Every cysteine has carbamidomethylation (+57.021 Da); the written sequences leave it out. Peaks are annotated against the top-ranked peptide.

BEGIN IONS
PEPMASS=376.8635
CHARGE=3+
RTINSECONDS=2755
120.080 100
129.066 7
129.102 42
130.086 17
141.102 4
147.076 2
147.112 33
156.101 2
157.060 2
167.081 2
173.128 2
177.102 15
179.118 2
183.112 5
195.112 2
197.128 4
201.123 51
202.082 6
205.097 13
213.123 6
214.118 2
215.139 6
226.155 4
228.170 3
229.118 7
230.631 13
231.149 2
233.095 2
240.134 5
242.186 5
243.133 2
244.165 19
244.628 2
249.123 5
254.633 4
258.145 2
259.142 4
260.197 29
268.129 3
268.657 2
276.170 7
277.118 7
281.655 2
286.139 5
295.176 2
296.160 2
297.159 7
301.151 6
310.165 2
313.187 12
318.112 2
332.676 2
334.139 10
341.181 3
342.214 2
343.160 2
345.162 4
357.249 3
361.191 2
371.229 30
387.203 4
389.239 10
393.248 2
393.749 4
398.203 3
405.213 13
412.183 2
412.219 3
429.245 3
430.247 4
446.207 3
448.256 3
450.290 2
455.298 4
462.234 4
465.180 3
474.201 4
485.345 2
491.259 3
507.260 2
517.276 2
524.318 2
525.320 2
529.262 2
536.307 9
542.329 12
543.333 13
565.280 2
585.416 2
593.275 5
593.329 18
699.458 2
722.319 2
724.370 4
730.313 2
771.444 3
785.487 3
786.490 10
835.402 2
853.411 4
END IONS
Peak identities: 147.112 -> y(1) | 260.197 -> y(2) | 389.239 -> y(3) | 536.307 -> y(4) | 268.657 -> y(4)++ | 593.329 -> y(5) | 724.370 -> y(6) | 853.411 -> y(7) | 491.259 -> y(8)++ | 276.170 -> b(2) | 405.213 -> b(3) | 593.275 -> b(5) | 129.102 -> y(1)-H2O | 130.086 -> y(1)-NH3 | 242.186 -> y(2)-H2O | 371.229 -> y(3)-H2O | 835.402 -> y(7)-H2O | 259.142 -> b(2)-NH3 | 387.203 -> b(3)-H2O | 565.280 -> a(5) | 177.102 -> internal GF-CO | 205.097 -> internal GF | 215.139 -> internal EL-CO | 240.134 -> internal KE-H2O | 243.133 -> internal EL | 249.123 -> internal FE-CO | 258.145 -> internal KE | 277.118 -> internal FE | 318.112 -> internal EMG | 334.139 -> internal GFE | 446.207 -> internal KEMG | 465.180 -> internal EMGF | 120.080 -> imm(F)
Possible identities:
  FKEMGFELK (prob. 99%)
Theoretical neutral mass: 1127.5685 Da
Precursor mass error: +0.1 ppm
Explained intensity: 57%
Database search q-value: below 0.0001
Organism: Homo sapiens
Order taken from the database: none

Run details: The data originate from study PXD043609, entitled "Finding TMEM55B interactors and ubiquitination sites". The sample derives from Homo sapiens. The sample: strain: U2OS; material: cells; genotype: overexpression of TMEM55B-GFP; extract: GFP immunoprecipitation, gel bands. The digestion used trypsin. These are HCD spectra acquired on Orbitrap Fusion Lumos.